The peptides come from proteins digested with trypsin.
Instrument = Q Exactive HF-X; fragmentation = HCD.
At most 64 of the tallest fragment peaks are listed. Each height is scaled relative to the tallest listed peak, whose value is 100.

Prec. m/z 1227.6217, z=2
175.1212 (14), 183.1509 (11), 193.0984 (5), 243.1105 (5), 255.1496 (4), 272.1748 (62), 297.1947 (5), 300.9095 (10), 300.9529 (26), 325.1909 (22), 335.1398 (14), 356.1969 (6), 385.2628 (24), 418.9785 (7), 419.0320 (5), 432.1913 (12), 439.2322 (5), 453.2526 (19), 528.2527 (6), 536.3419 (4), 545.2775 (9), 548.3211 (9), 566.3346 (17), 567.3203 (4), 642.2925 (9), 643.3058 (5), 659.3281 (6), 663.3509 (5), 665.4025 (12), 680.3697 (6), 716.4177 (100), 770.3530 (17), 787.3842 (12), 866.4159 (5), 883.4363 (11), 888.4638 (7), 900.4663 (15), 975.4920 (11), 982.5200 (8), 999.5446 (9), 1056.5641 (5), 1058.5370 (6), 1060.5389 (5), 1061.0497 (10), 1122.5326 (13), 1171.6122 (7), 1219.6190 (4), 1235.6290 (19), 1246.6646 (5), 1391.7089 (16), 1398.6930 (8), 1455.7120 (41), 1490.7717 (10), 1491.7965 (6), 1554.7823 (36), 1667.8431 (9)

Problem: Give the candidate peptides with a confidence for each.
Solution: GYNPINQIVGYLM(ox)SGDPAYIPR
How sure: 0.99

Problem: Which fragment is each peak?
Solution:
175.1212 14 y1
183.1509 11 ?
193.0984 5 a2
243.1105 5 internal NQ
255.1496 4 y2-NH3
272.1748 62 y2
297.1947 5 ?
300.9095 10 ?
300.9529 26 ?
325.1909 22 internal NPI
335.1398 14 b3
356.1969 6 internal INQ
385.2628 24 y3
418.9785 7 ?
419.0320 5 ?
432.1913 12 b4
439.2322 5 internal NPIN
453.2526 19 internal PINQ
528.2527 6 b5-NH3
536.3419 4 ?
545.2775 9 b5
548.3211 9 y4
566.3346 17 internal PINQI
567.3203 4 ?
642.2925 9 b6-NH3
643.3058 5 ?
659.3281 6 b6
663.3509 5 ?
665.4025 12 internal PINQIV
680.3697 6 ?
716.4177 100 y6
770.3530 17 b7-NH3
787.3842 12 b7
866.4159 5 ?
883.4363 11 b8-NH3
888.4638 7 y8
900.4663 15 b8
975.4920 11 y9
982.5200 8 b9-NH3
999.5446 9 b9
1056.5641 5 b10
1058.5370 6 y10-CH4SO
1060.5389 5 y19^2+
1061.0497 10 y19^2+ 13C
1122.5326 13 y10
1171.6122 7 ?
1219.6190 4 b11
1235.6290 19 y11
1246.6646 5 ?
1391.7089 16 y13-CH4SO
1398.6930 8 y12
1455.7120 41 y13
1490.7717 10 y14-CH4SO
1491.7965 6 ?
1554.7823 36 y14
1667.8431 9 y15

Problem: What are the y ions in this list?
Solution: y1, y2, y3, y4, y6, y8, y9, y10, y11, y12, y13, y14, y15 and y19.

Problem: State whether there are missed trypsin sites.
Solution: Zero missed sites.

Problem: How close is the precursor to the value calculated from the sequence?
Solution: Against the calculated m/z of 1227.6097, the error is +9.7 ppm.